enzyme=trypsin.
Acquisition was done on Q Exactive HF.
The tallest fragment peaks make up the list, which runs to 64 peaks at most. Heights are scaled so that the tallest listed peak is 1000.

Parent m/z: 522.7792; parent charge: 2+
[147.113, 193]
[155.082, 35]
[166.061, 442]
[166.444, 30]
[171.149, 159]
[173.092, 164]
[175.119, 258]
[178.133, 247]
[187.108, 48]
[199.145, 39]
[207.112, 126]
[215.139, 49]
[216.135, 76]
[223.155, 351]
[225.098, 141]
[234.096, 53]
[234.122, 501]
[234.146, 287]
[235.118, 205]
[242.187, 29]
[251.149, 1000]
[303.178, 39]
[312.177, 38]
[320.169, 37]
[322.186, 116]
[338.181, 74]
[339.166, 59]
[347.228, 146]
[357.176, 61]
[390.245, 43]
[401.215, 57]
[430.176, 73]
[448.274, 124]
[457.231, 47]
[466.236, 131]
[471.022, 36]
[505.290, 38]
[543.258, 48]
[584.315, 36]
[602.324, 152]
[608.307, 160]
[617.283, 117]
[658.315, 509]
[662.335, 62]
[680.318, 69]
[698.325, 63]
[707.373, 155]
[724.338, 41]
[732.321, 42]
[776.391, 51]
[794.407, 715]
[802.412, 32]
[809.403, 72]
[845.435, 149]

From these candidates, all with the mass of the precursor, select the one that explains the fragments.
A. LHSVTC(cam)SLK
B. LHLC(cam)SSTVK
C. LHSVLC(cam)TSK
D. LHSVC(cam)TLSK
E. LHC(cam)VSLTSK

Option: D; peptide: LHSVC(cam)TLSK. Ion matches (b and y): 9 for A, 6 for B, 8 for C, 11 for D and 6 for E.

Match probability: 0.99
Fragment assignments:
y1: 147.113
internal SV: 187.108
internal TL: 215.139
y2-H2O: 216.135
a2: 223.155
internal HS: 225.098
y2: 234.146
b2: 251.149
b3-H2O: 320.169
b3: 338.181
y3: 347.228
y4: 448.274
y8-H2O++: 457.231
y8++: 466.236
y5: 608.307
b6-H2O: 680.318
b6: 698.325
y6: 707.373
y7-H2O: 776.391
y7: 794.407